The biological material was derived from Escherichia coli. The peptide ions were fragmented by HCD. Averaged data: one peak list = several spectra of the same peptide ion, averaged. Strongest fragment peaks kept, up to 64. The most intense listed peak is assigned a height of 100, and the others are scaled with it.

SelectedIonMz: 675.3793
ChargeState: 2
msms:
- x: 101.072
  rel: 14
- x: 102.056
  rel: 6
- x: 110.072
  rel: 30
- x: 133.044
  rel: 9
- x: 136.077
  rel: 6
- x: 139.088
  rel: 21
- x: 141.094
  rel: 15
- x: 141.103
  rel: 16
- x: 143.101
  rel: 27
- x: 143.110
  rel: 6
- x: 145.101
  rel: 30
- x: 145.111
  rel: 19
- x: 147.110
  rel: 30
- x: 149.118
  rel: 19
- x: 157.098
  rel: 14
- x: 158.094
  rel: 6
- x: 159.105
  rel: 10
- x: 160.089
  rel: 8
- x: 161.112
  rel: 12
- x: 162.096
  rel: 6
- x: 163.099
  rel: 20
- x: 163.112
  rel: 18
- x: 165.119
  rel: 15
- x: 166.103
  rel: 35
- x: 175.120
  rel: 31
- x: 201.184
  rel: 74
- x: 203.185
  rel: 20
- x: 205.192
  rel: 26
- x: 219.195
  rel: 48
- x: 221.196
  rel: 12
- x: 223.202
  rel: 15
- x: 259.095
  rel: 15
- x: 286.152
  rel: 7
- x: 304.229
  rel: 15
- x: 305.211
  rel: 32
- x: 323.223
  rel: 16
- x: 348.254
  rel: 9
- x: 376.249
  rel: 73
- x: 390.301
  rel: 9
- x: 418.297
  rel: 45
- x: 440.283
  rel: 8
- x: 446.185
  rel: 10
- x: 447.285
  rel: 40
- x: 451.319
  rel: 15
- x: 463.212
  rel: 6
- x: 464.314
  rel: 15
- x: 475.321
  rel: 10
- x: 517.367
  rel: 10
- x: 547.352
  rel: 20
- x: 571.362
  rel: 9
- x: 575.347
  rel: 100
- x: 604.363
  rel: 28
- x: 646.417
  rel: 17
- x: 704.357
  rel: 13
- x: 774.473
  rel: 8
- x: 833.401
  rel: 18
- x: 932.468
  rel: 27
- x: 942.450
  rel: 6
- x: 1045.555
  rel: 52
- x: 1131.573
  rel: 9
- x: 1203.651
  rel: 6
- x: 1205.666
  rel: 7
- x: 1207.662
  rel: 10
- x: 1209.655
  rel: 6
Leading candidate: [+304.2054]-LVEQLC[+57.0215]QR
Reliability: 99%
Not ruled out: none close
PTMs: an iTRAQ 8-plex tag on the N-terminus and carbamidomethylation on C6
Bond coverage: 6 of 7
From protein: Multifunctional CCA protein (cca, P06961)
Location: 280-287
Order not shown by the fragments: C6-Q7
Annotated peaks:
101.072 → immonium Q
102.056 → immonium E
133.044 → immonium C(cam)
158.094 → y1-NH3
175.120 → y1
286.152 → y2-NH3
305.211 → cleaved tag
390.301 → a1
418.297 → b1
446.185 → y3-NH3
463.212 → y3
517.367 → b2
646.417 → b3
704.357 → y5
774.473 → b4
833.401 → y6
932.468 → y7